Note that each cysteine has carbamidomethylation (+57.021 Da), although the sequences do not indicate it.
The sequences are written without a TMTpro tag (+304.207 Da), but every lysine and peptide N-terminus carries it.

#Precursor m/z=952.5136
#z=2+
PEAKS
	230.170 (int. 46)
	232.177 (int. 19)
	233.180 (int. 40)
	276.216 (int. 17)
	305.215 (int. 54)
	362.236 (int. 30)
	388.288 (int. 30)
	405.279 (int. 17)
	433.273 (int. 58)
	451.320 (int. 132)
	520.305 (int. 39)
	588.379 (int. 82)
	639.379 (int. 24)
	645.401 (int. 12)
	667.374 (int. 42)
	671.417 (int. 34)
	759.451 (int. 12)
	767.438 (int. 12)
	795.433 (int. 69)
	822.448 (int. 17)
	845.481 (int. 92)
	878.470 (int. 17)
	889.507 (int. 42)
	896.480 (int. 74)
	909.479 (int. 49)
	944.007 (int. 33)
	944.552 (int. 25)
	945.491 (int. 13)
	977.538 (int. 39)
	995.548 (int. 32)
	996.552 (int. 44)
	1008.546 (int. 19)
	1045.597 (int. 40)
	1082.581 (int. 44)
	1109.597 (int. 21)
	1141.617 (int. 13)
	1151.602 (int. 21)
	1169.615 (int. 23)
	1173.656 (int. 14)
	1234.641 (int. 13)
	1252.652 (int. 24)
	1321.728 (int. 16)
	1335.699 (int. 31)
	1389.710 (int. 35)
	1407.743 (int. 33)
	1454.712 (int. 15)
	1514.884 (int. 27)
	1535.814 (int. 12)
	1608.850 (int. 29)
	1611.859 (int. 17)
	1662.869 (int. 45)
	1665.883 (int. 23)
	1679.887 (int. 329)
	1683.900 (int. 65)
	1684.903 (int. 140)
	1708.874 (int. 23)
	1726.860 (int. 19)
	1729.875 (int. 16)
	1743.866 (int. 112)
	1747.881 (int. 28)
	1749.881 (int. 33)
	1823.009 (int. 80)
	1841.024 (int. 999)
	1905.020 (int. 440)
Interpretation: GASFQTVSSM[Oxidation]HK
Probability correct: 99%
Modified residues: oxidation on M10; Elemental formula: C70[13C]14H136N18[15N]4O25S; Share of listed intensity explained: 30%; Backbone bonds with an ion: 11 of 11; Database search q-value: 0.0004; Protein's organism: Python bivittatus; Measured neutral mass: 1903.013 Da
Labelled peaks:
305.22  intact tag
362.24  b1
405.28  a2
433.27  b2
451.32  y1
520.31  b3
588.38  y2
639.38  a4
667.37  b4
671.42  y3-64
767.44  a5
795.43  b5
822.45  y4
845.48  y5-64
878.47  b6-18
896.48  b6
909.48  y5
944.01  precursor-17^2+
944.55  y6-64
977.54  b7-18
995.55  b7
1008.55  y6
1045.60  y7-64
1082.58  b8
1109.60  y7
1141.62  a9
1151.60  b9-18
1169.62  b9
1173.66  y8-64
1252.65  b10-64
1389.71  b11-64

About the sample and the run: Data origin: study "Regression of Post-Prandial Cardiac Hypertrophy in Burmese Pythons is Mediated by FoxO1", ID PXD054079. The sample is from Python bivittatus. Experimental condition: material: heart ventricle tissue; mixed: pooled feeding timepoints (TMT multiplex). The protein sample was treated with trypsin for digestion. Instrument for these spectra: Q Exactive HF-X. The peak lists were processed by MaxQuant, which moves fragments of known charge to their 1+ m/z.